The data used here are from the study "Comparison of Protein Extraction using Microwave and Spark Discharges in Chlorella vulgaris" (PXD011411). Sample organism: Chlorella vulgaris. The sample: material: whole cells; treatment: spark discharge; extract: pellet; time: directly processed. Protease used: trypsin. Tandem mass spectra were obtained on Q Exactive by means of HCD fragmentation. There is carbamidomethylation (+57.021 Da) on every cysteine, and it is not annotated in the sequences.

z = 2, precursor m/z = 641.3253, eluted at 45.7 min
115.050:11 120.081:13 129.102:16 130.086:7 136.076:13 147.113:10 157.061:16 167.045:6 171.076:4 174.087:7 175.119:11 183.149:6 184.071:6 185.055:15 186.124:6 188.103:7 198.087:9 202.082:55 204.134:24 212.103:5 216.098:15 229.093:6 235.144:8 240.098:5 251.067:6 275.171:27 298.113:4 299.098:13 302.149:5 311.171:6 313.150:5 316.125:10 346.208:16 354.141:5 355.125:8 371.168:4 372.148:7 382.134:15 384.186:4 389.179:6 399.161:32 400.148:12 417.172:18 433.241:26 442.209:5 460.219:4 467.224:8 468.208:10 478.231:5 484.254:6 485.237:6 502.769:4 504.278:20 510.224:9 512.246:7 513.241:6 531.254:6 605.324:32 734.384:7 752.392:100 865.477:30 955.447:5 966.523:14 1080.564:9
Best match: SNNTIFTASAAGK
Certainty: 99%
Modifications: none
Chemical formula: C54H88N16O20
Intensity explained: 72%
Cleavages seen: 11 of 12
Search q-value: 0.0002
Peak labels:
| m/z | ion |
|---|---|
| 752.39 | y(8) |
| 202.08 | b(2) |
| 399.16 | b(4)-H2O |
| 605.32 | y(7) |
| 865.48 | y(9) |
| 275.17 | y(3) |
| 433.24 | y(5) |
| 204.13 | y(2) |
| 504.28 | y(6) |
| 417.17 | b(4) |
| 346.21 | y(4) |
| 129.10 | y(1)-H2O |
| 185.06 | b(2)-NH3 |
| 216.10 | int. NT |
| 966.52 | y(10) |
| 120.08 | Imm-F |
| 299.10 | b(3)-NH3 |
| 400.15 | b(4)-NH3 |
| 316.13 | b(3) |
| 147.11 | y(1) |
| 198.09 | int. NT-H2O |
| 1080.56 | y(11) |
| 512.25 | b(5)-H2O |
| 734.38 | y(8)-H2O |
| 174.09 | a(2) |
| 188.10 | int. NT-CO |
| 130.09 | y(1)-NH3 |
| 186.12 | y(2)-H2O |
| 229.09 | int. NN |
| 389.18 | a(4) |
| 184.07 | b(2)-H2O |
| 298.11 | b(3)-H2O |